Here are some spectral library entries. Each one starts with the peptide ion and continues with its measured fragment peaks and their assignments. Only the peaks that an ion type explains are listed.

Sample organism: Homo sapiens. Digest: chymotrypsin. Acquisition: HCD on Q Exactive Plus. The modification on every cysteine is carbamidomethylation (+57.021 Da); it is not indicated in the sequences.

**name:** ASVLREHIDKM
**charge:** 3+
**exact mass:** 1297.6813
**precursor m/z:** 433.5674
m/z          rel. int.    annotation
--------------------------------------
102.055      31           imm. E
104.053      47           imm. M
110.071      77           imm. H
131.081      53           a2
150.058      35           y1
159.076      44           b2
240.134      37           b3-H2O
278.152      54           y2
380.877      17           y9+++
393.179      36           y3
409.888      21           y10+++
511.272      21           b9++
521.278      59           y8++
570.811      64           y9++
605.328      24           y10-H2O++
614.329      100          y10++
Confidence: 99%

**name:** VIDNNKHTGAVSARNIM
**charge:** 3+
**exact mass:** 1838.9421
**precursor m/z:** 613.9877
m/z          rel. int.    annotation
--------------------------------------
104.053      3            imm. M
110.072      13           imm. H
150.058      5            y1
185.165      100          a2
213.159      21           b2
230.077      6            internal DN
230.114      3            internal TGA
461.739      6            b8++
490.250      3            b9++
525.766      7            b10++
543.269      6            y15+++
569.791      6            y11-H2O++
578.798      6            y11++
580.964      11           y16+++
604.317      7            y5
607.983      11           p-H2O+++
608.320      15           p-H2O+++ iso1
642.839      4            y12++
691.356      43           y6
699.862      5            y13++
747.882      4            y14-H2O++
748.371      6            y14-NH3++
756.889      14           y14++
790.424      16           y7
803.406      6            b7-H2O
805.397      24           y15-H2O++
805.892      33           y15-NH3++
814.401      74           y15++
861.455      8            y8
861.936      4            y16-H2O++
870.947      17           y16++
918.481      31           y9
1019.529     25           y10
1156.588     21           y11
Confidence: 99%

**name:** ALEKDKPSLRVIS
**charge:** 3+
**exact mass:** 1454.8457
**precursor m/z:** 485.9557
m/z          rel. int.    annotation
--------------------------------------
102.055      16           imm. E
106.050      9            y1
157.133      100          a2
185.129      31           b2
373.171      9            internal EKD
386.240      22           y7++
462.276      22           y12+++
479.948      12           p-H2O+++
501.268      9            internal EKDK
569.837      10           b10++
571.851      24           y10++
587.384      9            y5
627.364      27           y11-H2O++
636.370      59           y11++
674.420      19           y6
692.913      9            y12++
771.472      55           y7
1014.594     9            y9
Confidence: 99%

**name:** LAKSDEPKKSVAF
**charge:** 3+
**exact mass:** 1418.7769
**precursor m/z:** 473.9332
m/z          rel. int.    annotation
--------------------------------------
102.055      8            imm. E
120.081      100          imm. F
157.133      34           a2
166.086      81           y1
185.128      13           b2
200.139      14           internal AK
226.155      8            internal PK
237.123      19           y2
331.161      5            internal KSD
388.736      22           y7++
444.255      7            y8-H2O++
515.281      9            b5
540.349      5            internal PKKSV
551.317      5            y5
554.287      16           y10++
592.342      6            b11++
611.388      16           internal PKKSVA
618.335      35           y11++
627.860      8            b12++
644.323      10           b6
644.842      4            y12-H2O++
645.338      5            y12-NH3++
653.853      41           y12++
679.410      4            y6
776.465      8            y7
1107.563     7            y10
Confidence: 99%